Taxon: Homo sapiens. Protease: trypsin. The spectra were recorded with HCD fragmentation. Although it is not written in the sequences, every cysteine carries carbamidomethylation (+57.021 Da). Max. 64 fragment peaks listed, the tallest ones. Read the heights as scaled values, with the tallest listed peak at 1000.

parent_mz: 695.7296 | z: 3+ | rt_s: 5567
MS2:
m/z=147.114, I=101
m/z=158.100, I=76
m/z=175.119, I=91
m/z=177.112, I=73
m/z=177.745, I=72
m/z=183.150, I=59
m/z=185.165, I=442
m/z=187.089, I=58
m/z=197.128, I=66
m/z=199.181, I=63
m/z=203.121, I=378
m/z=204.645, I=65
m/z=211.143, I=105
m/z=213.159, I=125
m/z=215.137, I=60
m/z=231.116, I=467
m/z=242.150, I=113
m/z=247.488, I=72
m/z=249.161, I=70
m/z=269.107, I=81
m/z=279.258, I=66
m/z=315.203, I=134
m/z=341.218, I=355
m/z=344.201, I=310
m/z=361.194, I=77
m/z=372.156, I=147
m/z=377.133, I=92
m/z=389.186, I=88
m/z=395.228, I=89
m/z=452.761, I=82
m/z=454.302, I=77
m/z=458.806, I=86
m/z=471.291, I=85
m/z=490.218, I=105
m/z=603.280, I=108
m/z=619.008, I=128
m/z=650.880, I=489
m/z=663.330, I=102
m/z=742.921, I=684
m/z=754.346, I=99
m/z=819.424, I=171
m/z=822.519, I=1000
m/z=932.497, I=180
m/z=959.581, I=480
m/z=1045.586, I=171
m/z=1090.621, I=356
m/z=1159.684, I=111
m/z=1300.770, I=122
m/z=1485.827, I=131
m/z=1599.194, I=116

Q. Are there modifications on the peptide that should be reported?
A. Yes, it is modified: oxidation on M5.

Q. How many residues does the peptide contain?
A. A total of 18 residues.

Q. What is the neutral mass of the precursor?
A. 2084.167 Da = 3 × (m/z − 1.00728).

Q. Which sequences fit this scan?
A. VIQLM(+15.99)PSPIMHPLILNPR
Posterior probability: 99%

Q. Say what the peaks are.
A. {"175.119": "y(1)", "183.150": "int(PI-CO)", "185.165": "a(2)", "211.143": "int(PI)", "213.159": "b(2)", "242.150": "int(IQ)", "269.107": "int(MH)", "341.218": "b(3)", "389.186": "int(QLM(+15.99))", "395.228": "int(PSPI)", "454.302": "b(4)", "650.880": "y(11) 2+", "663.330": "int(PSPIMH)", "742.921": "y(13) 2+", "822.519": "y(7)", "959.581": "y(8)", "1090.621": "y(9)", "1300.770": "y(11)"}